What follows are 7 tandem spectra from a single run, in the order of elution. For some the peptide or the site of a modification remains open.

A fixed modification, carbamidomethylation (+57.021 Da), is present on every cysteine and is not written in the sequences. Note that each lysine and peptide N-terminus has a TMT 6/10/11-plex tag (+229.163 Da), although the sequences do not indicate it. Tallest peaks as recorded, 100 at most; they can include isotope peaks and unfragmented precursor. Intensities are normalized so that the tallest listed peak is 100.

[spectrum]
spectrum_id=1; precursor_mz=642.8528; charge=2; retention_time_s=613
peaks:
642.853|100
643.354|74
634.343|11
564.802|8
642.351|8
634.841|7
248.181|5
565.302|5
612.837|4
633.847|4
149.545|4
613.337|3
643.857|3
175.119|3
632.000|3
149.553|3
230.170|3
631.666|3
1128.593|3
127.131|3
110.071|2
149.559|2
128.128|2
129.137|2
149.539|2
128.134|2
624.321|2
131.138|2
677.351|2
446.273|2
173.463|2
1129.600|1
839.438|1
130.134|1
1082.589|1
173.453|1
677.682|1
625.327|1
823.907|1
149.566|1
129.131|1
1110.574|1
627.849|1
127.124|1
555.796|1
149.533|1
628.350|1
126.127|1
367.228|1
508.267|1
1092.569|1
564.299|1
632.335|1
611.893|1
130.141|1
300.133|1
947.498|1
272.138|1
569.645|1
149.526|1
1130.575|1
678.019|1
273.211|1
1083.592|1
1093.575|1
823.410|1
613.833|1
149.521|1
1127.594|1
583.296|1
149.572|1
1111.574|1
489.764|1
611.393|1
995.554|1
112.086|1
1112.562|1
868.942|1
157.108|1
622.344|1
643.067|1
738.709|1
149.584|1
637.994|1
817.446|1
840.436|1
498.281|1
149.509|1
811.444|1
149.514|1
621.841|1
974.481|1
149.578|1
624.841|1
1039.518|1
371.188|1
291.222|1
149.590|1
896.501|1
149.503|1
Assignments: none made
Candidate: none found

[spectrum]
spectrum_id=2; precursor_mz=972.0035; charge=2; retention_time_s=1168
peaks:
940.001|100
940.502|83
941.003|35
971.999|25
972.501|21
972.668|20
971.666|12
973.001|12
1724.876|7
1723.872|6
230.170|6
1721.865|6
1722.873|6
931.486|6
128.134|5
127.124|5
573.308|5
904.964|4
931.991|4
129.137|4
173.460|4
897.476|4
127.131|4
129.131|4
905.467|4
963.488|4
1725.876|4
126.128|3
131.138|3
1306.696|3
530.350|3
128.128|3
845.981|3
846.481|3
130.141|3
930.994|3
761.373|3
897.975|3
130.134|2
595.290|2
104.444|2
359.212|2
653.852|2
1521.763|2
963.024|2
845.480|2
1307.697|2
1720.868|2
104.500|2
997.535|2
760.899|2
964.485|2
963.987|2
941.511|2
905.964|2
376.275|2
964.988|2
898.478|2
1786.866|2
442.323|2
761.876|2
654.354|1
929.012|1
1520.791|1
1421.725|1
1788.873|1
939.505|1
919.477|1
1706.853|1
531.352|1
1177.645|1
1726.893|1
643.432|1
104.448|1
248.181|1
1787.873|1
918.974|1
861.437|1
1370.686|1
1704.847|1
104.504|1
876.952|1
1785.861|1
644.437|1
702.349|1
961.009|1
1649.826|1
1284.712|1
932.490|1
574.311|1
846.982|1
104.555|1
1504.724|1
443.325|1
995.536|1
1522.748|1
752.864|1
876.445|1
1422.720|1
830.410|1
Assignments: none made
Candidate: no peptide assigned

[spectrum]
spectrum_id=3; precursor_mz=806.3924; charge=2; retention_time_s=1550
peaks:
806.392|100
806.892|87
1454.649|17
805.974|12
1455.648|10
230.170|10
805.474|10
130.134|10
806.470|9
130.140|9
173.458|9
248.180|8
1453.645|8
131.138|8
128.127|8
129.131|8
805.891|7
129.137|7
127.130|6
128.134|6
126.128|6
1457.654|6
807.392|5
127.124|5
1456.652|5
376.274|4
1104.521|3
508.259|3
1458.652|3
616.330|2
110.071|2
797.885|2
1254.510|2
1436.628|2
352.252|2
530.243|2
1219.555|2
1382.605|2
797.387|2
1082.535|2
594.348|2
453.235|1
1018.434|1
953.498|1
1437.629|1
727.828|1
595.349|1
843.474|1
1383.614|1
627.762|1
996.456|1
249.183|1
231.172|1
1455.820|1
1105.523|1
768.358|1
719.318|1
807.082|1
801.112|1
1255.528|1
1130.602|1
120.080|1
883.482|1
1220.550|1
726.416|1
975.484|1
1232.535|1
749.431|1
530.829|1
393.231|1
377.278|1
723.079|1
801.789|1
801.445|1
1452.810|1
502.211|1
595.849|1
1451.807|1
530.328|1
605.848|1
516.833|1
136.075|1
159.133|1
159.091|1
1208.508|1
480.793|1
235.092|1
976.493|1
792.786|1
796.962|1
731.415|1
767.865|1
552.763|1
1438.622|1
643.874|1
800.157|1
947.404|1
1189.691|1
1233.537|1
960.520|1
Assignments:
y1 +K 376.27
y3 +SM 594.35
y6 +MVE(na) 975.48
y7 +E 1104.52
y7^2+ 552.76
y8 +D 1219.56
b1 +Y 393.23
b2 +D 508.26
b6 1018.43
p-H2O^2+ 797.39
p-NH3^2+ 797.89
p^2+ 806.39
imm(Y) 136.08
cleaved tag 230.17
reporter 126.13
reporter 127.12
reporter 127.13
reporter 128.13
reporter 128.13
reporter 129.13
reporter 129.14
reporter 130.13
reporter 130.14
reporter 131.14
cleaved tag isotope 231.17
y1 isotope 377.28
p^2+ isotope 806.89
p^2+ 2nd isotope 807.39
y6 isotope 976.49
y7 isotope 1105.52
y8 isotope 1220.55
Candidate: YDEMVESMK plus a sodium ion in place of a proton (+21.982 Da), site not determined (55%)

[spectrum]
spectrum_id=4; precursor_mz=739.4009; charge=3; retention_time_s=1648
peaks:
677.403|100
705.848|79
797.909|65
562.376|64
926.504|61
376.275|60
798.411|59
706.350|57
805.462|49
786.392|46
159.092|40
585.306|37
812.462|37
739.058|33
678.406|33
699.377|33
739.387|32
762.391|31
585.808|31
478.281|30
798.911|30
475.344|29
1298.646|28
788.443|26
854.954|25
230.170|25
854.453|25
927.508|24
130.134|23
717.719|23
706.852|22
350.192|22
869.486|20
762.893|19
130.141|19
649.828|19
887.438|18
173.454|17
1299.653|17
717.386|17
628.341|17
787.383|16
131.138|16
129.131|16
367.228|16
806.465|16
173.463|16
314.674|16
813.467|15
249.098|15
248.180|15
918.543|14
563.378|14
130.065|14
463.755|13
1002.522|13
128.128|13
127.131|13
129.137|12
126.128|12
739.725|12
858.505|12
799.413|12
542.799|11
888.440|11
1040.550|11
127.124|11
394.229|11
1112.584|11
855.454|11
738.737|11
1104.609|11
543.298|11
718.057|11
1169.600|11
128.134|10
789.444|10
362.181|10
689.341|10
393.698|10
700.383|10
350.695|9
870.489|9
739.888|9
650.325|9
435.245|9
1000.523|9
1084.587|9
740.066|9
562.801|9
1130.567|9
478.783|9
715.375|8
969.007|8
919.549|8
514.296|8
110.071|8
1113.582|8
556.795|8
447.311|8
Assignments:
y1 +K 376.28
y2 +V 475.34
y3 +S 562.38
y4 +N(deam) 677.40
y5 +Q 805.46
y6 +L 918.54
y8 +GE 1104.61
b1 +H 367.23
b2 +F 514.30
b3 +N 628.34
b3^2+ 314.67
b4 +A 699.38
b4^2+ 350.19
b5 +L 812.46
b6 +G 869.49
b6^2+ 435.25
b7 +G 926.50
b7^2+ 463.76
b8 +W 1112.58
b8^2+ 556.80
b9 +G 1169.60
b9^2+ 585.31
b10 +E 1298.65
b10^2+ 649.83
y5-H2O^2+ 394.23
a8 1084.59
imm(H) 110.07
imm(W) 159.09
cleaved tag 230.17
reporter 126.13
reporter 127.12
reporter 127.13
reporter 128.13
reporter 128.13
reporter 129.13
reporter 129.14
reporter 130.13
reporter 130.14
reporter 131.14
b4^2+ isotope 350.70
y3 isotope 563.38
b9^2+ isotope 585.81
b10^2+ isotope 650.33
y4 isotope 678.41
b4 isotope 700.38
y5 isotope 806.47
b5 isotope 813.47
b6 isotope 870.49
y6 isotope 919.55
b7 isotope 927.51
b8 isotope 1113.58
b10 isotope 1299.65
Candidate: HFNALGGWGELQN(deam)SVK (99%)

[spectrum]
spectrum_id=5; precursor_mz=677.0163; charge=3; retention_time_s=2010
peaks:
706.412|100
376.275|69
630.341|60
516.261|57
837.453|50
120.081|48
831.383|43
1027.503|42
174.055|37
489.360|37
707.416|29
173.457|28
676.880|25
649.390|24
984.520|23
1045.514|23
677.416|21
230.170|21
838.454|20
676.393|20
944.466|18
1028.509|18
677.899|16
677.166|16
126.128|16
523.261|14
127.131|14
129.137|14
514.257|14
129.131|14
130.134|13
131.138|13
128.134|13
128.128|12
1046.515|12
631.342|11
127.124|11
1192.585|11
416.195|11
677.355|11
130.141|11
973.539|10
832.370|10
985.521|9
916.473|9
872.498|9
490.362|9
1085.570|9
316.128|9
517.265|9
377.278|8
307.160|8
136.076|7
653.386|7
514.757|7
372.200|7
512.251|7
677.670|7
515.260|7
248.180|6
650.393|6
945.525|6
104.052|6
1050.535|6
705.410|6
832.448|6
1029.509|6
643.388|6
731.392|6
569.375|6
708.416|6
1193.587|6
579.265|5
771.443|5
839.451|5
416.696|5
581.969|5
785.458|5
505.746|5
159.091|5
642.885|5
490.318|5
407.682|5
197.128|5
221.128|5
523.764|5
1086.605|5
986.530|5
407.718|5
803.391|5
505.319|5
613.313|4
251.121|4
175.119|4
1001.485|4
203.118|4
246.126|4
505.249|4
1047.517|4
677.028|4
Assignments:
y1 +K 376.28
y2 +L 489.36
y3 +C 649.39
y4 +G 706.41
y5 +M 837.45
y6 +F 984.52
y7 +T 1085.57
b3 +DGN 516.26
b4 +P 613.31
b5 +W(diox) 831.38
b6 +L 944.47
b7 +T 1045.51
b8 +F 1192.59
b7-H2O 1027.50
a5 803.39
a6 916.47
PW(diox) internal 316.13
imm(M) 104.05
imm(F) 120.08
imm(W) 159.09
cleaved tag 230.17
reporter 126.13
reporter 127.12
reporter 127.13
reporter 128.13
reporter 128.13
reporter 129.13
reporter 129.14
reporter 130.13
reporter 130.14
reporter 131.14
y1 isotope 377.28
y2 isotope 490.36
b3 isotope 517.27
y3 isotope 650.39
y4 isotope 707.42
y4 2nd isotope 708.42
y5 isotope 838.45
y5 2nd isotope 839.45
y6 isotope 985.52
y6 2nd isotope 986.53
b7-H2O isotope 1028.51
b7-H2O 2nd isotope 1029.51
b7 isotope 1046.52
b7 2nd isotope 1047.52
b8 isotope 1193.59
Candidate: DGNPW(diox)LTFMGCLK (90%)

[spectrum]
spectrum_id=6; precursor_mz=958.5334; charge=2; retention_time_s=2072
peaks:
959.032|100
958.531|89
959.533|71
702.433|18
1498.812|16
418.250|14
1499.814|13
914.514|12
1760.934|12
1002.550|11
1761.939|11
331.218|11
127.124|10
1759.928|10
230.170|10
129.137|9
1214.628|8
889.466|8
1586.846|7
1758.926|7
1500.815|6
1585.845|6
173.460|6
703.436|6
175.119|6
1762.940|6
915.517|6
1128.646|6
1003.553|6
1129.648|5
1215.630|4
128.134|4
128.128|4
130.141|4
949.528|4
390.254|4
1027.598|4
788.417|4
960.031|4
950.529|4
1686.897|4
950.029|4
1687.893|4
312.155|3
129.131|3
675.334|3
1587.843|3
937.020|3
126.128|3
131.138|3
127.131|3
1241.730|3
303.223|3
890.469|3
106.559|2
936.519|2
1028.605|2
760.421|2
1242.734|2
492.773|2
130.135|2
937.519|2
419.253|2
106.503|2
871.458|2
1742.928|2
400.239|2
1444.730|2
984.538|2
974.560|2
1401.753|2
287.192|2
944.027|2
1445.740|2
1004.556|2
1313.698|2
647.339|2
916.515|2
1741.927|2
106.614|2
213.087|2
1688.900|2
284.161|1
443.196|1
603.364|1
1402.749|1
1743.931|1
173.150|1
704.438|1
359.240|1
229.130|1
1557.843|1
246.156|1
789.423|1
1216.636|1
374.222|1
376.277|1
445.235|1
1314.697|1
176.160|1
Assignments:
y1 +R 175.12
y2 +A 246.16
y3 +L 359.24
y5 +ML 603.36
y6 +V 702.43
y8 +PD 914.51
y9 +L 1027.60
y10 +T 1128.65
y11 +L 1241.73
y12 +C 1401.75
y13 +P 1498.81
y14 +S 1585.85
b1 +T 331.22
b2 +S 418.25
b4 +PC 675.33
b5 +L 788.42
b6 +T 889.47
b7 +L 1002.55
b9 +PD 1214.63
b10 +V 1313.70
b11 +M 1444.73
y2-NH3 229.13
b2-H2O 400.24
b6-H2O 871.46
b7-H2O 984.54
a1 303.22
a2 390.25
a4 647.34
a5 760.42
a7 974.56
p-H2O^2+ 949.53
p^2+ 958.53
PD internal 213.09
PDV internal 312.16
PDVM internal 443.20
cleaved tag 230.17
reporter 126.13
reporter 127.12
reporter 127.13
reporter 128.13
reporter 128.13
reporter 129.13
reporter 129.14
reporter 130.14
reporter 130.14
reporter 131.14
b2 isotope 419.25
y6 isotope 703.44
y6 2nd isotope 704.44
b5 isotope 789.42
b6 isotope 890.47
y8 isotope 915.52
y8 2nd isotope 916.52
p-H2O^2+ isotope 950.03
p-H2O^2+ 2nd isotope 950.53
p^2+ isotope 959.03
p^2+ 2nd isotope 959.53
p^2+ 3rd isotope 960.03
b7 isotope 1003.55
b7 2nd isotope 1004.56
y9 isotope 1028.61
y10 isotope 1129.65
b9 isotope 1215.63
b9 2nd isotope 1216.64
y11 isotope 1242.73
b10 isotope 1314.70
y12 isotope 1402.75
b11 isotope 1445.74
y13 isotope 1499.81
y13 2nd isotope 1500.82
y14 isotope 1586.85
y14 2nd isotope 1587.84
Candidate: TSPCLTLPDVMLLAR (99%)

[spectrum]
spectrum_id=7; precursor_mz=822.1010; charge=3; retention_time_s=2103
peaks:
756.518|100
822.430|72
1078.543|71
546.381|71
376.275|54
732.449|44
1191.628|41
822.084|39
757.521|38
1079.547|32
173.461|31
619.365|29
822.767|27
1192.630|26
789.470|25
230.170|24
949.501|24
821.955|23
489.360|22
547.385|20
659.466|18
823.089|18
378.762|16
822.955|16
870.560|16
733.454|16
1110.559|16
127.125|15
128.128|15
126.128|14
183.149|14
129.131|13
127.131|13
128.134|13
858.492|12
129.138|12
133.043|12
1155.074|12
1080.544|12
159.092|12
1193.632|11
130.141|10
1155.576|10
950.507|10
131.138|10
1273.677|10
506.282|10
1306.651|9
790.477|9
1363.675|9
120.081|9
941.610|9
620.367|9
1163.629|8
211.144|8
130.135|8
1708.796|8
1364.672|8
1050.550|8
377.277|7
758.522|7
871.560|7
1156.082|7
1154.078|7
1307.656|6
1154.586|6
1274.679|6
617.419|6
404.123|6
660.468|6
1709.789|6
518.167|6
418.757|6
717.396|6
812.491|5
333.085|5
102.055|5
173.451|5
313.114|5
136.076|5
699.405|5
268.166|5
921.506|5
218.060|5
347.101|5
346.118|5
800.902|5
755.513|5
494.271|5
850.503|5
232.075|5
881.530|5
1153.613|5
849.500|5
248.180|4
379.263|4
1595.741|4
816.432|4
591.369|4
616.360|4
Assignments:
y1 +K 376.28
y2 +L 489.36
y3 +G 546.38
y4 +L 659.47
y5 +P 756.52
y5^2+ 378.76
y6 +N 870.56
y10 1273.68
b2 +FE 506.28
b3 +L 619.37
b4 +L 732.45
b5 +G 789.47
b6 +C 949.50
b7 +E 1078.54
b8 +L 1191.63
b9 +N(deam) 1306.65
b10 +G 1363.68
b13 +CAN 1708.80
a3 591.37
a6 921.51
a7 1050.55
a8 1163.63
p-NH3^3+ 816.43
PL-CO internal 183.15
PL internal 211.14
GC internal 218.06
CA internal 232.08
PLG internal 268.17
N(deam)GC internal 333.09
CAN internal 346.12
GCE internal 347.10
N(deam)GCA internal 404.12
imm(E) 102.06
imm(F) 120.08
imm(C(cam)) 133.04
cleaved tag 230.17
reporter 126.13
reporter 127.13
reporter 127.13
reporter 128.13
reporter 128.13
reporter 129.13
reporter 129.14
reporter 130.14
reporter 130.14
reporter 131.14
y1 isotope 377.28
y5^2+ isotope 379.26
y3 isotope 547.39
b3 isotope 620.37
y4 isotope 660.47
b4 isotope 733.45
y5 isotope 757.52
y5 2nd isotope 758.52
b5 isotope 790.48
y6 isotope 871.56
b6 isotope 950.51
b7 isotope 1079.55
b7 2nd isotope 1080.54
b8 isotope 1192.63
b8 2nd isotope 1193.63
y10 isotope 1274.68
b9 isotope 1307.66
b10 isotope 1364.67
b13 isotope 1709.79
Candidate: FELLGCELN(deam)GCANPLGLK (95%)

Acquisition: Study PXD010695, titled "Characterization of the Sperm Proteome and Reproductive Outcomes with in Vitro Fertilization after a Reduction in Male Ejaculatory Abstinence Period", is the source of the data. The specimen is from Homo sapiens. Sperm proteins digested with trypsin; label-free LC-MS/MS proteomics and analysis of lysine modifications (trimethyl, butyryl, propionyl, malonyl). The digestion used trypsin. Mass spectrometer: Orbitrap Fusion. Fragmentation method: HCD.